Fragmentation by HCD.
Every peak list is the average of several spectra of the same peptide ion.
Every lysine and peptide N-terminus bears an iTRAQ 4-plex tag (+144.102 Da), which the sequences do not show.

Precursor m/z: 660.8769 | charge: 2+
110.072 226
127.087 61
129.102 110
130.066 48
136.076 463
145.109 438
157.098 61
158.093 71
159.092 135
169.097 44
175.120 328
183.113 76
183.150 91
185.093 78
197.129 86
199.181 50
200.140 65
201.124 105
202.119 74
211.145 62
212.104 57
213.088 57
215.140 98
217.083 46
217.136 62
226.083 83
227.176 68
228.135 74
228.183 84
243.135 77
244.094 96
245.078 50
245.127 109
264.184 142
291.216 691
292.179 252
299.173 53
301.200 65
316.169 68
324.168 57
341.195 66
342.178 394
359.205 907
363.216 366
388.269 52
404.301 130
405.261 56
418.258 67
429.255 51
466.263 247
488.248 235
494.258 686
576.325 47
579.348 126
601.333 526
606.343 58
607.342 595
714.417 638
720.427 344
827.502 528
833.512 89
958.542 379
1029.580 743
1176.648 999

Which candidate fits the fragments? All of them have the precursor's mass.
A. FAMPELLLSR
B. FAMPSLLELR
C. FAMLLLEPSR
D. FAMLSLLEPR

Candidate C.

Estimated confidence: 0.99
Assignments: intact tag (145.11) | int PS-28 (157.10) | y1-17 (158.09) | y1 (175.12) | int PS (185.09) | int LL-28 (199.18) | int LE-28 (215.14) | int LL (227.18) | int LE (243.14) | y2-17 (245.13) | a1 (264.18) | b1 (292.18) | int AML (316.17) | y3-18 (341.20) | y3-17 (342.18) | y3 (359.21) | b2 (363.22) | int AMLL (429.26) | a3 (466.26) | y4 (488.25) | b3 (494.26) | a4 (579.35) | y5 (601.33) | b4 (607.34) | y6 (714.42) | b5 (720.43) | y7 (827.50) | b6 (833.51) | y8 (958.54) | y9 (1029.58)